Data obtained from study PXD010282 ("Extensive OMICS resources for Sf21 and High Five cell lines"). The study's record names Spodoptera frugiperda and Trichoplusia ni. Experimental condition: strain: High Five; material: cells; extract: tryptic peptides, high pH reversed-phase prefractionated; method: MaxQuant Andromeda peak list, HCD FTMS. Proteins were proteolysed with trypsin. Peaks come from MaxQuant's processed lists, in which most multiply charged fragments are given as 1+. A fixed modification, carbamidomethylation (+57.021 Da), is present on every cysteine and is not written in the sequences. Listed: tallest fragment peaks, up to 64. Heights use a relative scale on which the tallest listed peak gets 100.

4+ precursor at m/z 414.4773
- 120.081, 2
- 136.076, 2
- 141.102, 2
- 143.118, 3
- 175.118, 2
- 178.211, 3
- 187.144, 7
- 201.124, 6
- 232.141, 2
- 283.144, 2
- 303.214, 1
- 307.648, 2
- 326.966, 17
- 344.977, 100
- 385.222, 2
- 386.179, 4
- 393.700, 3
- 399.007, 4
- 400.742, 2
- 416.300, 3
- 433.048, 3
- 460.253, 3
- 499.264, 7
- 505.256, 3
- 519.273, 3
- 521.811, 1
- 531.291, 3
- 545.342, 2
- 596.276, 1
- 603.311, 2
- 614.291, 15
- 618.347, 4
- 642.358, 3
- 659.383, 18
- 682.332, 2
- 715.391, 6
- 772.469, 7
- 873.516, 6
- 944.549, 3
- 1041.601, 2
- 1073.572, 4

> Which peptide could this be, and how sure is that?
DLRNDPATINELRK
Match probability: 99%
Also possible: nothing close

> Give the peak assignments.
201.12 a2, 303.21 y2, 307.65 b5(2+), 385.22 b3, 386.18 int RND, 416.30 y3, 499.26 b4, 545.34 y4, 596.28 b5-H2O, 614.29 b5, 642.36 y5-NH3, 659.38 y5, 772.47 y6, 873.52 y7, 944.55 y8, 1041.60 y9

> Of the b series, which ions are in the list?
b3, b4 and b5.